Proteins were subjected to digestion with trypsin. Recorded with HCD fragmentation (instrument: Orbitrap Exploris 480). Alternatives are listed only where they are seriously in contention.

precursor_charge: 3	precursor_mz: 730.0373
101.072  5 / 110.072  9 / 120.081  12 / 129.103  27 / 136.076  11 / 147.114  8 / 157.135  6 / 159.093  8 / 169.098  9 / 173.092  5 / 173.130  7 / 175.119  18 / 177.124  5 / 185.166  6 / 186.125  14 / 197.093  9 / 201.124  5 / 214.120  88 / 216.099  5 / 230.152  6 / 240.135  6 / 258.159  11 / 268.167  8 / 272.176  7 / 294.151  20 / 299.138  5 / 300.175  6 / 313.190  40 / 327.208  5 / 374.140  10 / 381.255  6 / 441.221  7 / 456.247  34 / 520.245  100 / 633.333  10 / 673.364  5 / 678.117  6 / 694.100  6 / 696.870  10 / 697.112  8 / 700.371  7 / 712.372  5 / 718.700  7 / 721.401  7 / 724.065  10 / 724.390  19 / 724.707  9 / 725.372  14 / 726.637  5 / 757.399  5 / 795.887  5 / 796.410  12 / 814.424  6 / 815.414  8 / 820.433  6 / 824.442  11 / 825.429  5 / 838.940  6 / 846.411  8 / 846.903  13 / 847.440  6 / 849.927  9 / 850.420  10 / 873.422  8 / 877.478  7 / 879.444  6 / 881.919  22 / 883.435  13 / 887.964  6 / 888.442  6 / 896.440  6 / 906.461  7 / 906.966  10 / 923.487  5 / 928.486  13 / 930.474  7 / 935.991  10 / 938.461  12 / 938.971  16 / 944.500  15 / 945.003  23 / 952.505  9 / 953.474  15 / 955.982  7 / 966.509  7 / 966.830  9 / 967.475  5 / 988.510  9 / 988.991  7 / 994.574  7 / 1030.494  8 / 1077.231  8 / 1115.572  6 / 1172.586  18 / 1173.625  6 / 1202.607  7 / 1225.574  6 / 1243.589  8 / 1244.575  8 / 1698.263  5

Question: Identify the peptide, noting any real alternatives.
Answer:
* VNVIATSEDKTFSYIPEM[Oxidation]K (confidence 99%)

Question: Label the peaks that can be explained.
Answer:
  147.114 y1
  294.151 y2
  520.245 y4
  633.333 y5
  883.435 y7
  1030.494 y8
  795.887 y13^2
  846.411 y14^2
  881.919 y15^2
  938.461 y16^2
  214.120 b2
  313.190 b3
  814.424 b8
  696.870 b13^2
  129.103 y1-H2O
  230.152 y2-CH4SO
  456.247 y4-CH4SO
  873.422 y15-NH3^2
  906.461 y16-CH4SO^2
  197.093 b2-NH3
  796.410 b8-H2O
  938.971 b17-H2O^2
  186.125 a2
  374.140 int. PEM[Oxidation]
  120.081 imm(F)
  136.076 imm(Y)
  906.966 y16-CH4SO^2 13C

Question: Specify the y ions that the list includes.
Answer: y1, y2, y4, y5, y7, y8, y13, y14, y15 and y16.

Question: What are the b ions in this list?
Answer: b2, b3, b8 and b13.